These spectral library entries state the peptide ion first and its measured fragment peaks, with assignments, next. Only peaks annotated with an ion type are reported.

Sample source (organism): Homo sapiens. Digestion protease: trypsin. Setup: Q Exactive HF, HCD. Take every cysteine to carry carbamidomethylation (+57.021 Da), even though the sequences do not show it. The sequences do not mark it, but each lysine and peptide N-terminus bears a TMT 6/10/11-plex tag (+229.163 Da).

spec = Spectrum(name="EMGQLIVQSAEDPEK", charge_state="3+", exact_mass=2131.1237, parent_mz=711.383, mz_array=[159.076,198.087,199.108,201.087,216.098,227.102,228.134,230.170,301.689,359.213,376.276,487.309,490.253,505.318,547.275,602.371,647.338,675.333,717.398,760.422,788.417,846.441,873.506,901.501,917.477,1000.570,1004.509], intensity_array=[5,7,3,4,4,3,6,49,8,10,53,4,8,16,11,100,16,95,8,14,90,6,5,39,4,8,4], annotation=["int(SA)","int(QS-H2O)","int(PE-CO)","int(AE)","int(QS)","int(PE)","int(VQ)","tag ion","y3++","b1","y1","y2-H2O","b2","y2","b3","y3","a4","b4","y4","a5","b5","y5","a6","b6","y6","b7","y7"])
Estimated confidence: firm

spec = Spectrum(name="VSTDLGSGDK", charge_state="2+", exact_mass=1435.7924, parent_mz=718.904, mz_array=[230.170,286.103,301.243,304.114,329.238,359.249,376.275,388.276,416.270,473.292,489.323,491.303,517.317,548.324,632.345,635.356,692.377,709.898,745.429,802.450,805.461,861.489,889.484,920.490,946.505,1003.528,1021.538,1043.524,1061.531,1090.559,1108.568], intensity_array=[100,1,18,2,21,1,37,2,10,2,3,4,4,6,48,6,15,2,6,7,18,1,2,4,2,2,2,2,11,1,16], annotation=["tag ion","int(STD-H2O)","a1","int(STD)","b1","y1-NH3","y1","a2","b2","y2-H2O","a3","y2","b3","y3","b4","y4","y5","precursor-H2O++","b5","b6","y6","a7","b7","y7","b8","y8-H2O","y8","b9-H2O","b9","y9-H2O","y9"])
Estimated confidence: firm

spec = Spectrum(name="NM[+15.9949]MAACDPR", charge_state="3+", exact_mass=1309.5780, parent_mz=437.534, mz_array=[112.087,133.043,157.109,158.092,175.119,230.170,254.161,255.145,272.172,276.065,316.218,344.213,370.172,427.250,491.248,547.230,558.291,594.294,618.267,622.289,629.328,689.304,693.326], intensity_array=[4,3,2,6,38,13,5,11,100,1,5,53,1,15,46,1,5,5,4,10,3,2,2], annotation=["imm. R-NH3","imm. C(cam)","y1-H2O","y1-NH3","y1","tag ion","y2-H2O","y2-NH3","y2","int(CD)","a1","b1","y3-NH3","b2-CH4SO","b2","y4","b3-CH4SO","a3","y5","b3","b4-CH4SO","y6","b4"])
Estimated confidence: firm